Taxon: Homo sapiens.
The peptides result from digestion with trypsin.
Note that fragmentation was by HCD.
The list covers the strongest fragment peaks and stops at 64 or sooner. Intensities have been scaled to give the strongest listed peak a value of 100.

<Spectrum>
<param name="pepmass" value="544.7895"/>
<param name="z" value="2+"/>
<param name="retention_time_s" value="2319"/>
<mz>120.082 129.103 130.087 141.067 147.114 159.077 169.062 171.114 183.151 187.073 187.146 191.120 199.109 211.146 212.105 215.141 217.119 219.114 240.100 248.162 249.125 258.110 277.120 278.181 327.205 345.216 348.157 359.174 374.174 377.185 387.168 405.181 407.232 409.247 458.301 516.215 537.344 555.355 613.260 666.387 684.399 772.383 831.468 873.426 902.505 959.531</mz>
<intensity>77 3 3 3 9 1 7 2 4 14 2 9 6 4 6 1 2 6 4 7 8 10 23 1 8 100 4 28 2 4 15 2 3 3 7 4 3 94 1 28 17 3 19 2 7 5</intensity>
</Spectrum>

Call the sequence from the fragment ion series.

Precursor m/z 544.7895 at 2+ works out to 1087.564 Da neutral mass.

Stepping through the y ions from the C-terminus, beginning from water plus a proton (19.018):
y1 147.114: +128.096 = K
y2 248.162: +101.048 = T
y3 345.216: +97.054 = P
y4 458.301: +113.085 = L/I
y5 555.355: +97.054 = P
y6 684.399: +129.044 = E
y7 831.468: +147.069 = F
y8 902.505: +71.037 = A
y9 959.531: +57.026 = G
Difference between MH+ and the last y ion: 129.04 = E

b ladder, read from the N-terminal end, beginning with a proton (1.007):
b 187.073: +186.066 = a gap, perhaps W, or A + D, or E + G
b 258.110: +71.037 = A
b 405.181: +147.071 = F

Answer: the peptide is EGAFEPLPTK, with calculated mass 1087.555 Da. Note that the steps do not separate L from I.

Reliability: 0.99
Identified fragments: 120.082 -> imm(F), 129.103 -> y1-H2O, 130.087 -> y1-NH3, 147.114 -> y1, 159.077 -> a2, 169.062 -> b2-H2O, 171.114 -> int. PT-CO, 183.151 -> int. PL-CO, 187.073 -> b2, 191.120 -> int. AF-CO, 199.109 -> int. PT, 211.146 -> int. PL, 219.114 -> int. AF, 240.100 -> b3-H2O, 248.162 -> y2, 249.125 -> int. FE-CO, 258.110 -> b3, 277.120 -> int. FE, 278.181 -> y5 2+, 327.205 -> y3-H2O, 345.216 -> y3, 348.157 -> int. AFE, 374.174 -> int. FEP, 377.185 -> a4, 387.168 -> b4-H2O, 405.181 -> b4, 407.232 -> y7-H2O 2+, 409.247 -> int. PLPT, 458.301 -> y4, 516.215 -> b5-H2O, 537.344 -> y5-H2O, 555.355 -> y5, 666.387 -> y6-H2O, 684.399 -> y6, 831.468 -> y7, 902.505 -> y8, 959.531 -> y9